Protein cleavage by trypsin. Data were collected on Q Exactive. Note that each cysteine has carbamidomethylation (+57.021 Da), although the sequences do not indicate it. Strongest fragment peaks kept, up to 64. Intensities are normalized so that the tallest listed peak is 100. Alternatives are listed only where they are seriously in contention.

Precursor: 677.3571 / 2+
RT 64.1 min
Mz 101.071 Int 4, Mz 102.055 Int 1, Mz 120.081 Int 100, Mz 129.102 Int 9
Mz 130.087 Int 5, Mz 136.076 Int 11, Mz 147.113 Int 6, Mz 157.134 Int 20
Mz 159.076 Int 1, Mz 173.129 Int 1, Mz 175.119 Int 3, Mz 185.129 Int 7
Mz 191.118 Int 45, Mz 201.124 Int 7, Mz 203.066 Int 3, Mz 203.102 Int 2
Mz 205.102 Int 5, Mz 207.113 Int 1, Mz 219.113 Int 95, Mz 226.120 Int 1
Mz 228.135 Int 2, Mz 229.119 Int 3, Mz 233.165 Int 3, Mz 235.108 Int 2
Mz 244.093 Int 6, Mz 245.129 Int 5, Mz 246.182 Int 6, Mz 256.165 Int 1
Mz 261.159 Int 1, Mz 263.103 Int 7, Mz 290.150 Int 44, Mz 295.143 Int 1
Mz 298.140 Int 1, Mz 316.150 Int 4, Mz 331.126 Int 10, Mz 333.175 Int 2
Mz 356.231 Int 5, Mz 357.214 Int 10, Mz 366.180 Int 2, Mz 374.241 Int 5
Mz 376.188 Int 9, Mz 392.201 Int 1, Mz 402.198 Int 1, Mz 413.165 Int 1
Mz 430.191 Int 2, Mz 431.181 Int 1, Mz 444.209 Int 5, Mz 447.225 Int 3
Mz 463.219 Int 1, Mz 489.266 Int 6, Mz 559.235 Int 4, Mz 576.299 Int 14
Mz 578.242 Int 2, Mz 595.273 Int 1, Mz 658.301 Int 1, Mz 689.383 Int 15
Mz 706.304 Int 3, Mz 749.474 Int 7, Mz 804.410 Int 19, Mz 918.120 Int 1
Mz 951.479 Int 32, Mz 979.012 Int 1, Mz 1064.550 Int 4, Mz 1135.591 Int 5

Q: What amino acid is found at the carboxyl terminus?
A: Residue: lysine (K).

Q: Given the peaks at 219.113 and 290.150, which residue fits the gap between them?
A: With a residue mass of 71.037, alanine (A) matches the gap of 71.037.

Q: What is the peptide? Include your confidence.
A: FAAIFDLSDQVK (99%)

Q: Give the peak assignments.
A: 101.071 (imm. Q), 120.081 (imm. F), 129.102 (y1-H2O), 130.087 (y1-NH3), 147.113 (y1), 157.134 (internal AI-CO), 173.129 (internal LS-CO), 185.129 (internal AI), 191.118 (a2), 201.124 (internal LS), 203.066 (internal SD), 219.113 (b2), 228.135 (internal QV), 229.119 (internal DL), 233.165 (internal IF-CO), 235.108 (internal FD-CO), 244.093 (internal DQ), 246.182 (y2), 256.165 (internal AAI), 261.159 (internal IF), 263.103 (internal FD), 290.150 (b3), 298.140 (internal DLS-H2O), 316.150 (internal DLS), 331.126 (internal SDQ), 356.231 (y3-H2O), 357.214 (y3-NH3), 374.241 (y3), 376.188 (internal IFD), 430.191 (internal SDQV), 444.209 (internal LSDQ), 447.225 (internal AIFD), 463.219 (internal FDLS), 489.266 (y4), 576.299 (y5), 689.383 (y6), 804.410 (y7), 951.479 (y8), 1135.591 (y10)

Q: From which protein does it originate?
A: Methyl-accepting chemotaxis protein signaling domain protein (TPHV1_140011, A0A0B7GRK5, Treponema phagedenis), residues 505 to 516; the same sequence is also encoded elsewhere (other genes: 1).

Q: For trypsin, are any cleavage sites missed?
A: None were missed.